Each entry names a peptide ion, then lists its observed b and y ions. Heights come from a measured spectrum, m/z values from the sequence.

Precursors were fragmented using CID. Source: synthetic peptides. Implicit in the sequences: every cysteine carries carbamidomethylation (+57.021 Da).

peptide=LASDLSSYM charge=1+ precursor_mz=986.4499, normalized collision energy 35
313.122 (1) [y2]
387.187 (4) [b4]
487.186 (7) [y4]
500.271 (13) [b5]
587.304 (10) [b6]
600.270 (5) [y5]
674.336 (17) [b7]
715.297 (3) [y6]
802.329 (14) [y7]
837.399 (100) [b8]

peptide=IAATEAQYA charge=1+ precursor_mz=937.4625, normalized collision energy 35
381.177 (1) [y3]
452.214 (2) [y4]
486.256 (4) [b5]
557.293 (8) [b6]
581.257 (2) [y5]
682.304 (5) [y6]
685.352 (38) [b7]
753.341 (8) [y7]
848.415 (100) [b8]

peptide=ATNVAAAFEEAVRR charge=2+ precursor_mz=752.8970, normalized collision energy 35
287.135 (20) [b3]
331.220 (4) [y2]
386.203 (23) [b4]
430.288 (5) [y3]
453.743 (12) [y7²⁺]
457.241 (21) [b5]
489.262 (21) [y8²⁺]
501.326 (59) [y4]
524.780 (33) [y9²⁺]
528.278 (17) [b6]
560.299 (27) [y10²⁺]
599.315 (20) [b7]
609.833 (48) [y11²⁺]
630.368 (74) [y5]
666.855 (63) [y12²⁺]
717.378 (27) [y13²⁺]
746.383 (2) [b8]
759.411 (6) [y6]
875.426 (21) [b9]
906.479 (26) [y7]
977.516 (33) [y8]
1004.468 (12) [b10]
1048.553 (33) [y9]
1075.505 (6) [b11]
1119.591 (38) [y10]
1174.574 (2) [b12]
1218.659 (4) [y11]
1330.675 (100) [b13]
1332.702 (4) [y12]

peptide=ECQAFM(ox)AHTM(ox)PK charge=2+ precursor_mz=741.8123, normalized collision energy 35
244.166 (46) [y2]
290.081 (8) [b2]
391.201 (23) [y3]
418.139 (8) [b3]
489.176 (15) [b4]
492.249 (69) [y4]
533.246 (8) [y9²⁺]
597.276 (31) [y10²⁺]
629.308 (69) [y5]
636.245 (23) [b5]
668.760 (69) [b11²⁺]
677.291 (85) [y11²⁺]
783.280 (38) [b6]
847.380 (77) [y7]
854.317 (15) [b7]
991.376 (46) [b8]
994.448 (100) [y8]
1065.486 (69) [y9]
1092.424 (31) [b9]
1193.544 (23) [y10]
1239.459 (62) [b10]

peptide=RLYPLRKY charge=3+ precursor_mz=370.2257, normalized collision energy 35
182.081 (39) [y1]
217.132 (2) [b3²⁺]
265.658 (6) [b4²⁺]
270.192 (48) [b2]
310.176 (26) [y2]
322.200 (3) [b5²⁺]
338.711 (50) [y5²⁺]
400.250 (20) [b6²⁺]
420.242 (6) [y6²⁺]
433.256 (100) [b3]
464.298 (72) [b7²⁺]
466.277 (41) [y3]
476.784 (3) [y7²⁺]
530.309 (1) [b4]
579.361 (22) [y4]
643.393 (5) [b5]
676.414 (24) [y5]
839.477 (2) [y6]

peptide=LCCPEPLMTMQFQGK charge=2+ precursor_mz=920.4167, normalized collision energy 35
274.122 (3) [b2]
332.193 (2) [y3]
420.208 (1) [y7²⁺]
434.153 (17) [b3]
479.261 (4) [y4]
531.205 (3) [b4]
542.270 (1) [y9²⁺]
590.796 (5) [y10²⁺]
607.320 (7) [y5]
655.318 (2) [y11²⁺]
660.248 (13) [b5]
703.844 (6) [y12²⁺]
738.360 (11) [y6]
757.301 (4) [b6]
783.859 (100) [y13²⁺]
839.408 (18) [y7]
863.875 (8) [y14²⁺]
870.385 (16) [b7]
970.448 (14) [y8]
1001.425 (15) [b8]
1083.533 (1) [y9]
1102.473 (6) [b9]
1180.585 (48) [y10]
1233.513 (16) [b10]
1309.628 (3) [y11]
1361.572 (3) [b11]
1406.681 (72) [y12]
1508.641 (3) [b12]
1566.711 (16) [y13]
1636.699 (3) [b13]
1693.720 (3) [b14]

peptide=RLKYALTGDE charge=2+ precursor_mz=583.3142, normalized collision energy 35
263.087 (10) [y2]
270.192 (3) [b2]
320.109 (4) [y3]
373.240 (2) [b6²⁺]
398.287 (9) [b3]
421.157 (20) [y4]
423.763 (4) [b7²⁺]
452.274 (6) [b8²⁺]
505.264 (1) [y9²⁺]
509.788 (100) [b9²⁺]
534.241 (10) [y5]
561.351 (14) [b4]
605.278 (3) [y6]
632.388 (15) [b5]
745.472 (42) [b6]
768.341 (4) [y7]
846.520 (8) [b7]
896.436 (1) [y8]
903.541 (5) [b8]
1009.520 (2) [y9]
1018.568 (3) [b9]

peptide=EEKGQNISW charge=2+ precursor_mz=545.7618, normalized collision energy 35
205.097 (46) [y1]
259.092 (4) [b2]
292.129 (100) [y2]
343.659 (2) [b6²⁺]
387.187 (5) [b3]
400.201 (2) [b7²⁺]
405.213 (12) [y3]
416.719 (4) [y7²⁺]
443.717 (6) [b8²⁺]
444.209 (18) [b4]
481.241 (3) [y8²⁺]
519.256 (29) [y4]
572.267 (6) [b5]
647.315 (2) [y5]
686.310 (8) [b6]
704.336 (8) [y6]
799.394 (29) [b7]
832.431 (9) [y7]
886.427 (23) [b8]

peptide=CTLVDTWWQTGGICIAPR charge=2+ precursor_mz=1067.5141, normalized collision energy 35
343.209 (26) [y3]
375.170 (8) [b3]
456.293 (21) [y4]
474.238 (8) [b4]
589.265 (8) [b5]
616.324 (100) [y5]
629.822 (3) [y11²⁺]
690.313 (5) [b6]
722.861 (8) [y12²⁺]
729.408 (28) [y6]
773.385 (5) [y13²⁺]
786.429 (28) [y7]
830.899 (5) [y14²⁺]
843.451 (56) [y8]
876.392 (21) [b7]
880.433 (8) [y15²⁺]
936.975 (13) [y16²⁺]
944.498 (80) [y9]
987.499 (10) [y17²⁺]
1072.557 (10) [y10]
1190.530 (18) [b9]
1258.636 (82) [y11]
1291.578 (23) [b10]
1348.599 (8) [b11]
1405.620 (8) [b12]
1444.715 (31) [y12]
1518.705 (38) [b13]
1545.763 (21) [y13]
1660.790 (36) [y14]
1678.735 (3) [b14]
1759.858 (8) [y15]
1791.819 (38) [b15]
1862.856 (38) [b16]

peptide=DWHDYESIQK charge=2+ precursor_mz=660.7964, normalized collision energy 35
275.171 (3) [y2]
302.114 (2) [b2]
388.255 (1) [y3]
439.172 (12) [b3]
475.287 (12) [y4]
510.243 (100) [y8²⁺]
523.714 (1) [b8²⁺]
554.199 (11) [b4]
587.744 (3) [b9²⁺]
603.283 (71) [y9²⁺]
604.330 (12) [y5]
717.263 (5) [b5]
767.393 (16) [y6]
846.305 (12) [b6]
882.420 (42) [y7]
933.337 (4) [b7]
1019.479 (16) [y8]
1046.421 (4) [b8]
1174.480 (9) [b9]

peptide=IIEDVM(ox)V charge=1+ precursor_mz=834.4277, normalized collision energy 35
265.122 (12) [y2]
356.218 (4) [b3]
364.190 (11) [y3]
471.245 (27) [b4]
479.217 (9) [y4]
570.313 (89) [b5]
608.260 (23) [y5]
717.349 (100) [b6]
721.344 (6) [y6]

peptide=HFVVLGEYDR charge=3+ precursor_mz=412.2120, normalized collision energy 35
175.119 (4) [y1]
227.108 (7) [y3²⁺]
242.139 (3) [b4²⁺]
285.135 (1) [b2]
290.146 (12) [y2]
291.630 (7) [y4²⁺]
298.681 (41) [b5²⁺]
320.140 (80) [y5²⁺]
327.192 (37) [b6²⁺]
376.682 (40) [y6²⁺]
384.203 (10) [b3]
391.713 (31) [b7²⁺]
426.217 (1) [y7²⁺]
453.209 (81) [y3]
473.245 (11) [b8²⁺]
483.271 (100) [b4]
530.759 (2) [b9²⁺]
549.285 (2) [y9²⁺]
582.252 (22) [y4]
596.355 (72) [b5]
639.273 (72) [y5]
653.377 (19) [b6]
752.357 (3) [y6]
782.420 (8) [b7]

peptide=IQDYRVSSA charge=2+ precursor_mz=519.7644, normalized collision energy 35
177.087 (4) [y2]
242.150 (22) [b2]
264.119 (2) [y3]
357.177 (8) [b3]
363.187 (3) [y4]
388.208 (1) [b6²⁺]
431.725 (6) [b7²⁺]
463.222 (12) [y8²⁺]
475.241 (14) [b8²⁺]
676.341 (7) [b5]
682.352 (13) [y6]
775.410 (9) [b6]
797.379 (100) [y7]
862.442 (12) [b7]
925.437 (7) [y8]